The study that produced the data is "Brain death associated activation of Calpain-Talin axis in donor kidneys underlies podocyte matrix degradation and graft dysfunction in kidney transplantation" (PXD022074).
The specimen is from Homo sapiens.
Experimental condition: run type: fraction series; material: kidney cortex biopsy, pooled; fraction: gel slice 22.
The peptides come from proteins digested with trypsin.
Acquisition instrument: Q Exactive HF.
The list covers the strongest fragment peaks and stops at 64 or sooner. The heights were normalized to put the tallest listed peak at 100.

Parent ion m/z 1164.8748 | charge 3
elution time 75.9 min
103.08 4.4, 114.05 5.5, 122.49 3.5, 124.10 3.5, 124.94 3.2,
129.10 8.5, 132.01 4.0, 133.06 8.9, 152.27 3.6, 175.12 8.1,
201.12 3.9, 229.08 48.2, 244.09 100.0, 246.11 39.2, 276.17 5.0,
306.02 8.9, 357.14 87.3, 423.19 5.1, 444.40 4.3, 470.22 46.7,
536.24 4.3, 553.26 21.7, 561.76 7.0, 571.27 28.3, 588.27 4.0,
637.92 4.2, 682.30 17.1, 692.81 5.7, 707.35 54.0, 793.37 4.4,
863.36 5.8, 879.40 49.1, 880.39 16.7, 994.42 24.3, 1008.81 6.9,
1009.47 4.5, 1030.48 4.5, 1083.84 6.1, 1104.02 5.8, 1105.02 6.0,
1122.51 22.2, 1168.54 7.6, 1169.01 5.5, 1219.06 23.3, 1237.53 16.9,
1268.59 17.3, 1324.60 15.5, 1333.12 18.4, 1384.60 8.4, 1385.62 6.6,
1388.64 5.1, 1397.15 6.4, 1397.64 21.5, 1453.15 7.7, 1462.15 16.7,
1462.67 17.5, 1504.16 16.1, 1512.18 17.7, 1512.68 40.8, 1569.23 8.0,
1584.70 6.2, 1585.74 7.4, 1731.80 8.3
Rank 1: [+42.0106]-ADQLTEEQVTEFKEAFSLFDKDGDGC[+57.0215]ITTR (prob. 98%)
PTMs: acetylation on the N-terminus and carbamidomethylation on C26
Elemental formula: C150H230N38O56S
Theoretical neutral mass: 3491.6039 Da
Bonds covered: 20 of 29
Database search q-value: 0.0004
Species: Homo sapiens
Fragment annotation:
114.05,b1
175.12,y1
201.12,internal VT
229.08,b2
244.09,internal DQ
276.17,y2
357.14,b3
470.22,b4
553.26,b5-H2O
561.76,y10++
571.27,b5
682.30,b6-H2O
692.81,y12++
707.35,y6
879.40,y8
994.42,y9
1030.48,y18++
1104.02,y19++
1122.51,y10
1168.54,y20++
1219.06,y21++
1237.53,y11
1268.59,y22++
1384.60,y12
1388.64,y24-NH3++
1397.15,y24++
1453.15,y25-NH3++
1512.18,y26++
1512.68,y26++ isotope
1731.80,y15